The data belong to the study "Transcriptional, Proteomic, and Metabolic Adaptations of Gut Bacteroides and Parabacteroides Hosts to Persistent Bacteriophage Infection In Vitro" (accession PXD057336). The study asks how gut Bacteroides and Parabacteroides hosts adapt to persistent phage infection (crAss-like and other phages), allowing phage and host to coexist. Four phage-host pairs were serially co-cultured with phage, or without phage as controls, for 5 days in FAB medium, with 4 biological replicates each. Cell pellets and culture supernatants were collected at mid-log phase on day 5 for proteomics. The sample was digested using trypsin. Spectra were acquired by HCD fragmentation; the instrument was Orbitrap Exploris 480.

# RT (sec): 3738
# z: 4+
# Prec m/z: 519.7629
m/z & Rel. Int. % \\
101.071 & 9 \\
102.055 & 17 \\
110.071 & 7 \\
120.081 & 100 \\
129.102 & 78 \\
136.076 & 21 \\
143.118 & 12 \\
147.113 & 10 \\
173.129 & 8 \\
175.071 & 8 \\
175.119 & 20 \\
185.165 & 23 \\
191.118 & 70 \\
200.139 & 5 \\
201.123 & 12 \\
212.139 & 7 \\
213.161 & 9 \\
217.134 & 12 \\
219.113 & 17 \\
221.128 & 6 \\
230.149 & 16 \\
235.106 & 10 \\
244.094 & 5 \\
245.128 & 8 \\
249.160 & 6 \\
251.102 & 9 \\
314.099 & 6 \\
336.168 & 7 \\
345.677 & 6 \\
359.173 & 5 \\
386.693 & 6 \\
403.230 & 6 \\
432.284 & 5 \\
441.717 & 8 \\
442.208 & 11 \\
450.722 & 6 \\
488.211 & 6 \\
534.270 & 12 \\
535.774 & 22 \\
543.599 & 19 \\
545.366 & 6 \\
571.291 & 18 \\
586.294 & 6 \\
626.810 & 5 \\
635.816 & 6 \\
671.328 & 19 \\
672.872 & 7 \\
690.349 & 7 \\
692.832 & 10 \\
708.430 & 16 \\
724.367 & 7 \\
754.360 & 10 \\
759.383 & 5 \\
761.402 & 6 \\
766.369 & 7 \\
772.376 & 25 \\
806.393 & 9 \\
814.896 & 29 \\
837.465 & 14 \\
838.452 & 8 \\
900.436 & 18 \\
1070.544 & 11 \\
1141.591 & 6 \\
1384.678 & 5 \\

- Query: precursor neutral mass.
  The value is 2075.022 Da, the product of (m/z − 1.00728) and 4.

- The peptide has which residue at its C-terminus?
  Arginine, R.

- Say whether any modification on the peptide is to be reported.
  No, there is none to report.

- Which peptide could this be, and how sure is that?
  AFTKPFNEAGIQTHMLDR (prob. 0.99)

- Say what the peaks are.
  - imm. F, 120.081
- a(2), 191.118
- y(14)^2, 814.896
- y(6), 772.376
- y(9)^2, 535.774
- y(1), 175.119
- y(14)^3, 543.599
- y(5), 671.328
- y(7), 900.436
- y(10)^2, 571.291
- b(2), 219.113
- imm. E, 102.055
- int. TK, 230.149
- int. PF-28, 217.134
- y(4), 534.270
- y(9), 1070.544
- y(7)-17^2, 442.208
- y(6)-18, 754.360
- y(12)^2, 692.832
- imm. Q, 101.071
- int. PF, 245.128
- y(7)-18^2, 441.717
- y(13)^2, 766.369
- int. TK-18, 212.139
- imm. H, 110.071
- y(5)^2, 336.168
- int. PFNE, 488.211
- y(7)^2, 450.722
- y(15)^3, 586.294
- y(3), 403.230
- y(11)^2, 635.816
- y(6)^2, 386.693
- int. NE, 244.094
- int. PFN, 359.173
- y(11)-18^2, 626.810

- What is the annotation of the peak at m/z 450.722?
  m/z 450.722 represents y(7)^2, namely the last 7 residues (QTHMLDR), charge 2+.

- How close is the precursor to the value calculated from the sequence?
  Error -1.6 ppm vs. calculated m/z 519.7637.

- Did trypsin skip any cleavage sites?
  No missed cleavages.